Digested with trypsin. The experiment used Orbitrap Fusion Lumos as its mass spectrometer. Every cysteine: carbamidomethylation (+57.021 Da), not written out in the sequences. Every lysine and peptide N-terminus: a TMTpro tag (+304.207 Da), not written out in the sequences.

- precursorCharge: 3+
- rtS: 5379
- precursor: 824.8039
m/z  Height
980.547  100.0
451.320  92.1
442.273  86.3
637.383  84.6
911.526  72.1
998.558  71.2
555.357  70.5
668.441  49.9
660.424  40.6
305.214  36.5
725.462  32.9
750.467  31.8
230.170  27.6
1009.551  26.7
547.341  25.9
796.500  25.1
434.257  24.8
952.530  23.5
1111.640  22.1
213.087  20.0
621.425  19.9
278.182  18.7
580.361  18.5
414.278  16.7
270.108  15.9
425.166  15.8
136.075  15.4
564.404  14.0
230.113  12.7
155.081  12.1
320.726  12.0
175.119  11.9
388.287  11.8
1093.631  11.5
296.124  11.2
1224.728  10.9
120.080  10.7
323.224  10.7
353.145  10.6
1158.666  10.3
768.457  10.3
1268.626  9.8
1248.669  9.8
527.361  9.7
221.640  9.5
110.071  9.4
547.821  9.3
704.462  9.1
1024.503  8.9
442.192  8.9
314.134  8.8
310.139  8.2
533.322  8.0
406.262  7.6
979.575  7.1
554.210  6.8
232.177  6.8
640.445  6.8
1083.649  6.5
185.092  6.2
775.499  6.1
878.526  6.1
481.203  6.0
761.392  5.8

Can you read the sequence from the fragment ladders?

The neutral mass of the precursor (m/z 824.8039, 3+) is 2471.390 Da.

y fragments, read from the C-terminus, starting with one water and one proton (19.018):
y1 451.320: +432.302 = K(+304.21)
y2 580.361: +129.041 = E
y3 637.383: +57.022 = G
y4 750.467: +113.084 = L/I
y5 878.526: +128.059 = Q
y6 979.575: +101.049 = T
y? 1248.669: +269.094 = an open gap
Intact peptide (MH+) less the final y ion: 1223.73 = an open gap

b ladder (N-terminus first), start = proton (1.007):
b1 442.273: +441.266 = H with the terminal +304.21
b2 555.357: +113.084 = L/I
b3 668.441: +113.084 = L/I
b4 725.462: +57.021 = G
b5 796.500: +71.038 = A
b6 911.526: +115.026 = D
b7 998.558: +87.032 = S
b8 1111.640: +113.082 = L/I
b9 1224.728: +113.088 = L/I

Combined: HLLGADSLL<269.094>TQLGEK. These steps give only the mass of each gap. Read L as L or I.

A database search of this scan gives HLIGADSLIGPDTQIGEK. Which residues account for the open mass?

The gap of 269.094 is GPD, calculated 269.101.
Total: 2471.388 Da calculated, 2471.390 Da from the precursor.

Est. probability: 0.99
Annotated peaks:
mz,ion
110.07,imm(H)
155.08,internal-GP
185.09,internal-PD-CO
213.09,internal-PD
221.64,b1(2+)
230.11,internal-TQ
270.11,internal-GPD
278.18,b2(2+)
296.12,internal-PDT-H2O
305.21,intact tag
314.13,internal-PDT
414.28,a1
442.19,internal-PDTQ
442.27,b1
451.32,y1
527.36,a2
555.36,b2
580.36,y2
637.38,y3
640.45,a3
668.44,b3
725.46,b4
750.47,y4
796.50,b5
878.53,y5
911.53,b6
979.58,y6
980.55,b7-H2O
998.56,b7
1083.65,a8
1093.63,b8-H2O
1111.64,b8
1224.73,b9
1248.67,y9